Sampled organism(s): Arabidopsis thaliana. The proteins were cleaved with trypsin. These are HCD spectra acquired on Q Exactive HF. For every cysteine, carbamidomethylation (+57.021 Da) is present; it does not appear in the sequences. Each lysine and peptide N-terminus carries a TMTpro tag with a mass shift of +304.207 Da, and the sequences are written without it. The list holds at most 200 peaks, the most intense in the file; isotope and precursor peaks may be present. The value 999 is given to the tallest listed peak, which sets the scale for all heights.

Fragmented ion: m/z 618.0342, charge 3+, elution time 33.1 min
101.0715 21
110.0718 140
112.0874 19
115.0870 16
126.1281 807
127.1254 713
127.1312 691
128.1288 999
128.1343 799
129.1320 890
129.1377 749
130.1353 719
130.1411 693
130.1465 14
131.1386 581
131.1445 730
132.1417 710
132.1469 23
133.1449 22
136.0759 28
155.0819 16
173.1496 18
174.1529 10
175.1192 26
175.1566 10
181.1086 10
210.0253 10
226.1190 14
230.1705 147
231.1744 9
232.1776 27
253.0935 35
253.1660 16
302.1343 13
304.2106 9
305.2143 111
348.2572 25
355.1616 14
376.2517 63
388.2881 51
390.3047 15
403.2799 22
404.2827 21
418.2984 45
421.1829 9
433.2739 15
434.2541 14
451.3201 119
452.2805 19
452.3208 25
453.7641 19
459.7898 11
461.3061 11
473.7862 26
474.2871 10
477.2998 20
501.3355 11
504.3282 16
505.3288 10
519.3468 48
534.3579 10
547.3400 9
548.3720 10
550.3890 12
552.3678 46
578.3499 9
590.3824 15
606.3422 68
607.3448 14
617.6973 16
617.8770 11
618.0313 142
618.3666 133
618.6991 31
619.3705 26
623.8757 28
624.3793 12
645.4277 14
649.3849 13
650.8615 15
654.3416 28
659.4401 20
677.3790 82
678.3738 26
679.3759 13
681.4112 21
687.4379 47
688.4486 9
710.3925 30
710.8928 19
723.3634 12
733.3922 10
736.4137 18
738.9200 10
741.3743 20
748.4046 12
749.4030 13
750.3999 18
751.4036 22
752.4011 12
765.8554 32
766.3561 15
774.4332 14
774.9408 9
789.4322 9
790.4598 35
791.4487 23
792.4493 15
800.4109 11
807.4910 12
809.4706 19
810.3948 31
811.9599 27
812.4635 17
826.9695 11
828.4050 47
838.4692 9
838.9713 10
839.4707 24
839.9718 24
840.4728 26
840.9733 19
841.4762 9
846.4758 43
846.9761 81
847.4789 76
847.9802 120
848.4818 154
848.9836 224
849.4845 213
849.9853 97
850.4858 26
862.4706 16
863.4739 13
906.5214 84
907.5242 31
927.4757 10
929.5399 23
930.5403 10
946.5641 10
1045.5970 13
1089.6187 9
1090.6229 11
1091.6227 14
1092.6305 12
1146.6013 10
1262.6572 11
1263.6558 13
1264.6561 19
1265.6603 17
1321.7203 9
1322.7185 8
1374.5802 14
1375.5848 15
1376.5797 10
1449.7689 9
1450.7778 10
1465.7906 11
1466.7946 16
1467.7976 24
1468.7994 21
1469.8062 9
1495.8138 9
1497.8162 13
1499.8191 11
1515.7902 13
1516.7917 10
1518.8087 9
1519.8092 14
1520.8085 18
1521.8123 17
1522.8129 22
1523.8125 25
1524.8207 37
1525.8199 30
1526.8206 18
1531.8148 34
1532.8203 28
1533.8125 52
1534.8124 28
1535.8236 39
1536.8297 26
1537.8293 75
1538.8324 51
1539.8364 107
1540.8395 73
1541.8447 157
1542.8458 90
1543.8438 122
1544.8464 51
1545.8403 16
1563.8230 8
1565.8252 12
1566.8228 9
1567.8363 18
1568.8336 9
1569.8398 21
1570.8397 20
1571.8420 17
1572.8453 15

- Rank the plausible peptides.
  ATEALRPGAETK (0.99)

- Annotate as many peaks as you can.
  y1 451.32 | y2 552.37 | y3 681.41 | y5 809.47 | y6 906.52 | y6^2 453.76 | y9^2 623.88 | y11^2 738.92 | b1 376.25 | b2 477.30 | b3 606.34 | b4 677.38 | b5 790.46 | b6 946.56 | b6^2 473.79 | b10^2 650.86 | y2-18 534.36 | y7-17 1045.60 | b6-17 929.54 | a1 348.26 | a3 578.35 | a4 649.38 | parent^3 618.03 | imm(R-17) 112.09 | intact tag 305.21 | reporter ion 126.13 | reporter ion 127.13 | reporter ion 127.13 | reporter ion 128.13 | reporter ion 128.13 | reporter ion 129.13 | reporter ion 129.14 | reporter ion 130.14 | reporter ion 130.14 | reporter ion 130.15 | reporter ion 131.14 | reporter ion 131.14 | reporter ion 132.14 | reporter ion 132.15 | reporter ion 133.14 | y1 M+1 452.32 | b6^2 M+1 474.29 | b3 M+1 607.34 | parent^3 M+1 618.37 | parent^3 M+2 618.70 | y9^2 M+1 624.38 | y6 M+1 907.52 | b6-17 M+1 930.54

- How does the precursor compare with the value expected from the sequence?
  Expected m/z 618.0310; deviation +5.2 ppm.